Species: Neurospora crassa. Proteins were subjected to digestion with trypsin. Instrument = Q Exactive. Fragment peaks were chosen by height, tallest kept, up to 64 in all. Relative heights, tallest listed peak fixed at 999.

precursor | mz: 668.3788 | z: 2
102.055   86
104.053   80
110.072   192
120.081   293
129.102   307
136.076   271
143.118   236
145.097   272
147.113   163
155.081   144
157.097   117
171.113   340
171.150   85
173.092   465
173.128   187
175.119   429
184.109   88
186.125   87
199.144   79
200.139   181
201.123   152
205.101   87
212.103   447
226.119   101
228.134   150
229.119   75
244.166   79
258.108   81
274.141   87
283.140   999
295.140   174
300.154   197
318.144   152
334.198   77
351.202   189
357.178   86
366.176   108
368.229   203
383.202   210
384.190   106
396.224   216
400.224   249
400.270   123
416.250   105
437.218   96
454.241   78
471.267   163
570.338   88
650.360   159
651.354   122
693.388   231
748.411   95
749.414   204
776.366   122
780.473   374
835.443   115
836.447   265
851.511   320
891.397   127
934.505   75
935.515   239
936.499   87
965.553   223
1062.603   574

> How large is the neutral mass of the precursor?
With 1.00728 as the proton mass, (m/z − 1.00728) × 2 = 1334.743 Da.

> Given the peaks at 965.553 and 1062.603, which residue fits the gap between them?
The match is proline (P): gap 97.050, residue mass 97.053.

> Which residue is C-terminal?
That is arginine (R).

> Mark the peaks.
a2 = 145.10; b2-H2O = 155.08; b2 = 173.09; y1 = 175.12; b3 = 274.14; int PNA = 283.14; y6²⁺ = 334.20; y3-NH3 = 383.20; int ATPN = 384.19; int PNAL = 396.22; y4-NH3 = 454.24; y4 = 471.27; y5 = 570.34; y6-NH3 = 650.36; y7 = 780.47; y8 = 851.51; y9 = 965.55; y10 = 1062.60

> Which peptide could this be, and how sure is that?
1. TATPNALPVAPQR (confidence 0.90)

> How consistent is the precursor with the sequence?
That is an error of +9.3 ppm, since the calculated m/z is 668.3726.